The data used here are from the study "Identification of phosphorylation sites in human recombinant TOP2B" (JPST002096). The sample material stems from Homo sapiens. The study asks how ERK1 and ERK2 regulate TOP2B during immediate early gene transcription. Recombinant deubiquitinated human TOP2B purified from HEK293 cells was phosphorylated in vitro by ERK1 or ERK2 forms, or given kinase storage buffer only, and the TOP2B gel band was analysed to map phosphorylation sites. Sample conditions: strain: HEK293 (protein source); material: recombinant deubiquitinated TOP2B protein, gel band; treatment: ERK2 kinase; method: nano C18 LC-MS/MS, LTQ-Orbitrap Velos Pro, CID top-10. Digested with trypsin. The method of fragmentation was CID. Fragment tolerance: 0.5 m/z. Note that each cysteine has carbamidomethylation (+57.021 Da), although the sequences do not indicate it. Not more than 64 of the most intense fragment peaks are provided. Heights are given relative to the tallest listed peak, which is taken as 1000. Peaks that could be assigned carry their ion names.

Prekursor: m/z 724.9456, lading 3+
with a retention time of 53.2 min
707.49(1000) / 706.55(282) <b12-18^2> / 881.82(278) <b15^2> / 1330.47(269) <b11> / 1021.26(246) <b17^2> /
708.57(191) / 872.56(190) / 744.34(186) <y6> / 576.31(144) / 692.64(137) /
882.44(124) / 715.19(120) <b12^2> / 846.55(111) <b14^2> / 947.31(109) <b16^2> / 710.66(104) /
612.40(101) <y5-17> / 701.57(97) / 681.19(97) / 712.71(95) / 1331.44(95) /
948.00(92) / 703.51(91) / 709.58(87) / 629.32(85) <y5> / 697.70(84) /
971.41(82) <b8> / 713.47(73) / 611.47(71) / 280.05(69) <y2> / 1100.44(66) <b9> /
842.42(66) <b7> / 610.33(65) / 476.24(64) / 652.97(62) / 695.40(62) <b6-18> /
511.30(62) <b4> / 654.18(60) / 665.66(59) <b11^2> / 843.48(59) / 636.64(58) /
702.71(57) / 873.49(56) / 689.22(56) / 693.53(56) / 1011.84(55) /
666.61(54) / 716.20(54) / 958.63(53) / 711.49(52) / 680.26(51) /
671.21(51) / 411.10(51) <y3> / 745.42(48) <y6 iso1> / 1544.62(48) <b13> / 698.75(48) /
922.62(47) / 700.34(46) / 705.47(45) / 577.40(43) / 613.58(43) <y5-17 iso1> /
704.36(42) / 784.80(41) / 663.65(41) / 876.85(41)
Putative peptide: YFAESDEEEDDVDFAMFN [99%]
Modified residues: none
Formula: C95H125N19O38S
Monoisotopic mass: 2171.8154 Da
Bonds covered: 11 of 17
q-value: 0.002
From protein: DNA topoisomerase 2-beta (TOP2B, Q02880)
Protein positions: 1609-1626
Protein's organism: Homo sapiens
Measured neutral mass: 2171.815 Da
Order taken from the database: Y1-E4, S5-E7